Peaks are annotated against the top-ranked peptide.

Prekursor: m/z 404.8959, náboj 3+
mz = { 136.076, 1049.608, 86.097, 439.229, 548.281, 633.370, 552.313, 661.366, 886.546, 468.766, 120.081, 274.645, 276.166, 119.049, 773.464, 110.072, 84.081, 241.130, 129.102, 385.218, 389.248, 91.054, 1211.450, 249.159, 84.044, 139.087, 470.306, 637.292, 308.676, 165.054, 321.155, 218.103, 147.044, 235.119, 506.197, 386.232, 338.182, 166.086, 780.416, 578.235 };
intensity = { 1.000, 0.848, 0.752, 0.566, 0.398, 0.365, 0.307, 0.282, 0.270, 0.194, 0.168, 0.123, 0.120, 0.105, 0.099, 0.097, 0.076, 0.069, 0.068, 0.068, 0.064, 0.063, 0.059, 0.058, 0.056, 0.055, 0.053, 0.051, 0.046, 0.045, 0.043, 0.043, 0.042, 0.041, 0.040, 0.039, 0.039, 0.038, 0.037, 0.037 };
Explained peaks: 338.182 [y2]; 439.229 [y3]; 552.313 [y4]; 468.766 [y7²⁺]; 1049.608 [y8]; 548.281 [b4]; 274.645 [b4²⁺]; 661.366 [b5]; 321.155 [y2-NH3]; 249.159 [a2]; 633.370 [a5]; 385.218 [int(LRD)]; 86.097 [imm(L/I)]; 136.076 [imm(Y)]
Sequence: YLRDIITRY
Estimated confidence: 99%
Elemental formula: C56H89N15O15; Mass error: -0.3 ppm; Bond coverage: 6 of 8; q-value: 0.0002; From protein: Delta(3,5)-Delta(2,4)-dienoyl-CoA isomerase, mitochondrial (ECH1, Q13011); Residues: 141-149; Observed mass: 1211.666 Da; Stretches of unproven order: R3-D4, R8-Y9

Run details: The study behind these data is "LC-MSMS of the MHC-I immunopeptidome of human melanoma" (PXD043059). Origin (species): Homo sapiens. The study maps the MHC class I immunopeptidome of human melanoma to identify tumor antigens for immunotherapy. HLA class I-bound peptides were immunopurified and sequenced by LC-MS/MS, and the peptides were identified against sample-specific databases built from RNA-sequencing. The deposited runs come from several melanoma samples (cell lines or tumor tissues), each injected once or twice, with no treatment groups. Conditions of this sample: extract: MHC class I immunoprecipitated peptides. Keep in mind that nobody digested this sample with a protease before measuring it. Instrument for these spectra: orbitrap.